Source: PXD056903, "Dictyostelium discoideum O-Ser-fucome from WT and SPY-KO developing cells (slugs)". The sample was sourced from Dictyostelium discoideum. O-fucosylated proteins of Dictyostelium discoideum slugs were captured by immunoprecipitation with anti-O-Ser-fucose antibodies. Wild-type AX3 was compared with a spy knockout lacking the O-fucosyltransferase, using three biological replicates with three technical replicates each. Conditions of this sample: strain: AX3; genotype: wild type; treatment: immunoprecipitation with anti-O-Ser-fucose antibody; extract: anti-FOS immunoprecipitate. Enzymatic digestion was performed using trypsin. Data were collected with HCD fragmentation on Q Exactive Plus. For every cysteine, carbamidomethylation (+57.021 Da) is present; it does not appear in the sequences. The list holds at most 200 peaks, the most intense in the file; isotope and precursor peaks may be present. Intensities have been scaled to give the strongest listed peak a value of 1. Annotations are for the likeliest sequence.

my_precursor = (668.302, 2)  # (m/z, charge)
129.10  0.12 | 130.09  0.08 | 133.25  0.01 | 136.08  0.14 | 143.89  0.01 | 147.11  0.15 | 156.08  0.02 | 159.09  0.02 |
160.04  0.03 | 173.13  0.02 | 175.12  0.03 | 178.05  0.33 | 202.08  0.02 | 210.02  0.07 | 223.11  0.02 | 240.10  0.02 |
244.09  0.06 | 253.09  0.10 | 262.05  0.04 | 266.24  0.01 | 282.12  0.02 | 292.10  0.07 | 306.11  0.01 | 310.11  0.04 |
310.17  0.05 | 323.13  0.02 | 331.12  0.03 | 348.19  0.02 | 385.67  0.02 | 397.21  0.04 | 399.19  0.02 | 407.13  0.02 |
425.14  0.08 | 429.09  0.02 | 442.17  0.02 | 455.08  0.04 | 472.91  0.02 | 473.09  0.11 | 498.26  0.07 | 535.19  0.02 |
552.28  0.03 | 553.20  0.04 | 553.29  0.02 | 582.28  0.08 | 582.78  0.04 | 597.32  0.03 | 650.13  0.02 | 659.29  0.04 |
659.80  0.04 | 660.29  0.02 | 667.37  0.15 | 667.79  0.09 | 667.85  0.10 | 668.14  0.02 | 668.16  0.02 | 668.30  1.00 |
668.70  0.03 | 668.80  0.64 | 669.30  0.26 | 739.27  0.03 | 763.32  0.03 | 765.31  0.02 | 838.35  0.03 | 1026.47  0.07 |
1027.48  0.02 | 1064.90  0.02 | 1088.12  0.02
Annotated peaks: 147.11 y1 | 310.17 y2 | 397.21 y3 | 498.26 y4 | 597.32 y5 | 1026.47 y8 | 582.28 y9++ | 310.11 b3 | 425.14 b4 | 553.20 b5 | 739.27 b6 | 838.35 b7 | 129.10 y1-H2O | 130.09 y1-NH3 | 292.10 b3-H2O | 407.13 b4-H2O | 535.19 b5-H2O | 282.12 a3 | 659.29 precursor-H2O++ | 659.80 precursor-NH3++ | 668.30 precursor++ | 244.09 int. DQ | 253.09 int. DH | 136.08 imm. Y | 159.09 imm. W | 582.78 y9++ isotope | 660.29 precursor-NH3++ isotope | 668.80 precursor++ isotope | 669.30 precursor++ 2nd isotope | 1027.48 y8 isotope
Sequence: GDHDQWVTSYK [0.99]
Elemental formula: C59H82N16O20
Explained intensity: 69%
Backbone bonds with an ion: 9 of 10
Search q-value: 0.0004
Observed mass: 1334.589 Da
Residues the ladder does not order: G1-D2